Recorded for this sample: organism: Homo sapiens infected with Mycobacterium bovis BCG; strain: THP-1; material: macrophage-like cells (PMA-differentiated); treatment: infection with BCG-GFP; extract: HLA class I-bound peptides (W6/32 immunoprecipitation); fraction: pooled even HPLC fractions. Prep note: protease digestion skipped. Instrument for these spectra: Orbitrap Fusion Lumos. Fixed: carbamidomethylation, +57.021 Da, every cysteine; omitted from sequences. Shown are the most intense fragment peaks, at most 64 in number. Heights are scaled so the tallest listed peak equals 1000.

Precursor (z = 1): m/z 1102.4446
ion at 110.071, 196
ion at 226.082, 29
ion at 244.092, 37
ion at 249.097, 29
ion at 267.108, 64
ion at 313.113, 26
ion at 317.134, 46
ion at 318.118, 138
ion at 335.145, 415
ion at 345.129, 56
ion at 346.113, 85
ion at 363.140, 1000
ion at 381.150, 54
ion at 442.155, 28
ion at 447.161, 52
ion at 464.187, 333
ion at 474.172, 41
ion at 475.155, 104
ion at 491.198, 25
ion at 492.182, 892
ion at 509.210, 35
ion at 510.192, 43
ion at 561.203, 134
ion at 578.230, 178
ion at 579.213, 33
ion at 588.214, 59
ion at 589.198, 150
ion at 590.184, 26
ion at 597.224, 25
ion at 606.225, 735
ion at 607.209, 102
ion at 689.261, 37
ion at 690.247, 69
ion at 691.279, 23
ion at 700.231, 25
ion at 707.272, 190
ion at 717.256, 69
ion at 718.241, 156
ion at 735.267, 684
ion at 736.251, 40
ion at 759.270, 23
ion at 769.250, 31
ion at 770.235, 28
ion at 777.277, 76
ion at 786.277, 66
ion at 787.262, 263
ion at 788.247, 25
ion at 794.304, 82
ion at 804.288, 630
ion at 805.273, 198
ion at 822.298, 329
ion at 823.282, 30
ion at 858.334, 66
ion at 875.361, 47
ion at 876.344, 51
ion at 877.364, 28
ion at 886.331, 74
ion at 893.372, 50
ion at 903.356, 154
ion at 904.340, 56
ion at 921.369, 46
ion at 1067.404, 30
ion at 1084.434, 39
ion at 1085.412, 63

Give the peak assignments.
877.364 = y7, 226.082 = b2, 363.140 = b3, 492.182 = b4, 606.225 = b5, 735.267 = b6, 822.298 = b7, 921.369 = b8, 474.172 = b4-H2O, 475.155 = b4-NH3, 588.214 = b5-H2O, 589.198 = b5-NH3, 717.256 = b6-H2O, 718.241 = b6-NH3, 804.288 = b7-H2O, 805.273 = b7-NH3, 903.356 = b8-H2O, 904.340 = b8-NH3, 335.145 = a3, 464.187 = a4, 578.230 = a5, 707.272 = a6, 794.304 = a7, 893.372 = a8, 1084.434 = p-H2O, 1085.412 = p-NH3, 244.092 = internal-EN, 249.097 = internal-HE-H2O, 267.108 = internal-HE, 381.150 = internal-NHE, 510.192 = internal-HENE, 110.071 = imm. H

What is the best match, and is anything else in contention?
(pyro)-QNHENESVY, probability 0.99

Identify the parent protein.
Importin subunit alpha-1 (KPNA2, P52292, Homo sapiens), residues 477 to 485.

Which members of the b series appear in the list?
b2, b3, b4, b5, b6, b7 and b8.

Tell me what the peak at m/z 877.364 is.
m/z 877.364, ion y7, the last 7 residues (HENESVY), charge 1+.